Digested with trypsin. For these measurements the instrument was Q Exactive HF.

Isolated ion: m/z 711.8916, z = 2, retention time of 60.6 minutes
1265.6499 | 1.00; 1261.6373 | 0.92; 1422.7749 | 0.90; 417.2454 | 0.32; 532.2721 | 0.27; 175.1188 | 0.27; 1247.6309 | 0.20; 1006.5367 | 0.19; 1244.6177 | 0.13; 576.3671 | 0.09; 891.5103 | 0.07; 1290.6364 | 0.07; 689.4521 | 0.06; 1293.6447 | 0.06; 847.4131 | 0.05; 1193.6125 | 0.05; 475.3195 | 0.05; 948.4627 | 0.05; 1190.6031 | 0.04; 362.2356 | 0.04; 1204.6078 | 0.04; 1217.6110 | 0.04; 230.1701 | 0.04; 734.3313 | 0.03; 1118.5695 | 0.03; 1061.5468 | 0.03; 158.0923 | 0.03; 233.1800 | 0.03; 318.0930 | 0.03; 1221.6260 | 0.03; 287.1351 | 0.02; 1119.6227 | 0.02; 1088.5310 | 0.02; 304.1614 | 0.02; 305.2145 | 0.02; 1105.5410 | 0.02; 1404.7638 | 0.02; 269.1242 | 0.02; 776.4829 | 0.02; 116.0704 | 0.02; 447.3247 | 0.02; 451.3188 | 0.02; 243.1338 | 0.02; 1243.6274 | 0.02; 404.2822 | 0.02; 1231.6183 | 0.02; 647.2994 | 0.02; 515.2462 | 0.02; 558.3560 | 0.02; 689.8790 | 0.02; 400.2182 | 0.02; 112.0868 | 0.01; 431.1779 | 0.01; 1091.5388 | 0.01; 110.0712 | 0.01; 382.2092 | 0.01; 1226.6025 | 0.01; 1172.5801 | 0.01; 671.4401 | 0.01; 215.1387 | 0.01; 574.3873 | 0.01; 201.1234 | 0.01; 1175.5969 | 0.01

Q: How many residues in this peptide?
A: Length: 10 residues.

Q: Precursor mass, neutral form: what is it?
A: Neutral mass: 1421.769 Da; formula: (m/z − 1.00728) × 2.

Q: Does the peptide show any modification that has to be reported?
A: Yes, as follows: a TMTpro tag on the N-terminus.

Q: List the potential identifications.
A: [TMTpro]-GLTLSDDLER - 0.99

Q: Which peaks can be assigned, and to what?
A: 112.0868 = immonium R-NH3; 158.0923 = y(1)-NH3; 175.1188 = y(1); 287.1351 = y(2)-NH3; 304.1614 = y(2); 305.2145 = tag ion; 318.0930 = SDD internal; 362.2356 = b(1); 400.2182 = y(3)-NH3; 417.2454 = y(3); 431.1779 = LSDD internal; 447.3247 = a(2); 475.3195 = b(2); 515.2462 = y(4)-NH3; 532.2721 = y(4); 558.3560 = b(3)-H2O; 576.3671 = b(3); 647.2994 = y(5); 671.4401 = b(4)-H2O; 689.4521 = b(4); 734.3313 = y(6); 776.4829 = b(5); 847.4131 = y(7); 891.5103 = b(6); 948.4627 = y(8); 1006.5367 = b(7); 1061.5468 = y(9); 1119.6227 = b(8); 1422.7749 = prec